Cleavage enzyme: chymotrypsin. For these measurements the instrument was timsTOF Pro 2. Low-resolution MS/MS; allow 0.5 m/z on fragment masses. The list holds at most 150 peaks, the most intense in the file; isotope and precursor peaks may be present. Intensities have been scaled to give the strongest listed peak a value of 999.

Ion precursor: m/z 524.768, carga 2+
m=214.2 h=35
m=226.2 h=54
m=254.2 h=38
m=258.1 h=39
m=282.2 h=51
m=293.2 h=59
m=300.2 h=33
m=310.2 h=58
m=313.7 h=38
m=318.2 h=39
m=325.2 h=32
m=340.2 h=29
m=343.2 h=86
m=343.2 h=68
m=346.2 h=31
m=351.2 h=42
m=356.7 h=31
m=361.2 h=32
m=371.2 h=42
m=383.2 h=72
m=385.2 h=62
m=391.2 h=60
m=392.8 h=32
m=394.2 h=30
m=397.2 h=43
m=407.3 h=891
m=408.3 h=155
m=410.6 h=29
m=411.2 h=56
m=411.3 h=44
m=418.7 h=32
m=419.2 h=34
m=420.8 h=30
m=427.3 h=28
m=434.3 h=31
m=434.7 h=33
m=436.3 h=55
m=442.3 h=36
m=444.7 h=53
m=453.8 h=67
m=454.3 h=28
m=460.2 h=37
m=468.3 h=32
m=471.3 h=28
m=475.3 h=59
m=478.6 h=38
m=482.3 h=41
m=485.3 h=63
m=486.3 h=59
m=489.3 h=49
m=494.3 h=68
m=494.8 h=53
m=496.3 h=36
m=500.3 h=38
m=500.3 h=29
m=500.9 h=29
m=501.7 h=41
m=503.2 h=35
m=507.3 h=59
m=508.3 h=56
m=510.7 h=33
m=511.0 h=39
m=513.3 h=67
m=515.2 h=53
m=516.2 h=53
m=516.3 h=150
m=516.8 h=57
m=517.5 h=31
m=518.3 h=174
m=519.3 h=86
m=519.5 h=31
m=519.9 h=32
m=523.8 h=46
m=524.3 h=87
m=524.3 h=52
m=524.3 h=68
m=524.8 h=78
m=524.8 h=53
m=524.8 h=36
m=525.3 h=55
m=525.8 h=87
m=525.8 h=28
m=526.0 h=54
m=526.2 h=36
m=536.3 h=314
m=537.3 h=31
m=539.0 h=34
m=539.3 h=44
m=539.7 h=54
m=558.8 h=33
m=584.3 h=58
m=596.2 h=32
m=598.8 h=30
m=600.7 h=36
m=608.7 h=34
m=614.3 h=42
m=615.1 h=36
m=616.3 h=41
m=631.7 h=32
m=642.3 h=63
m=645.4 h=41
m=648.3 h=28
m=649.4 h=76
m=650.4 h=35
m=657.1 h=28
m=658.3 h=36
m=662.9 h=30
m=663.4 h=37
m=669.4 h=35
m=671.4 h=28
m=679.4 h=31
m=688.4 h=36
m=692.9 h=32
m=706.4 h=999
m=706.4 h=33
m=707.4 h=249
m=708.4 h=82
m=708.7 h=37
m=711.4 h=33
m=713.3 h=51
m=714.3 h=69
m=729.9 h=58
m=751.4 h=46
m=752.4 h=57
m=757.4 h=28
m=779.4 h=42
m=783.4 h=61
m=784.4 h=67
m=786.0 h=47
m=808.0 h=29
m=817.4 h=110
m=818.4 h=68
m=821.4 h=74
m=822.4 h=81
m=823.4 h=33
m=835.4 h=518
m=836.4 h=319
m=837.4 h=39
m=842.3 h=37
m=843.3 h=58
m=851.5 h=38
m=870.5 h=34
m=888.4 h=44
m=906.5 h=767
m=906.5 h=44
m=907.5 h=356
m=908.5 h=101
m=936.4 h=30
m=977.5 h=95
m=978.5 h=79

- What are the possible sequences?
  AAAEGLEPKY (0.99)

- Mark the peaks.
  214.2 -> b3 | 310.2 -> y2 | 343.2 -> b4 | 407.3 -> y3 | 408.3 -> y3 isotope | 513.3 -> b6 | 518.3 -> y4-H2O | 536.3 -> y4 | 537.3 -> y4 isotope | 642.3 -> b7 | 649.4 -> y5 | 650.4 -> y5 isotope | 688.4 -> y6-H2O | 706.4 -> y6 | 817.4 -> y7-H2O | 835.4 -> y7 | 836.4 -> y7 isotope | 906.5 -> y8 | 977.5 -> y9

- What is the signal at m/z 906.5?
  The ion y8 gives the peak at m/z 906.5; it corresponds to the last 8 residues (AEGLEPKY), charge 1+.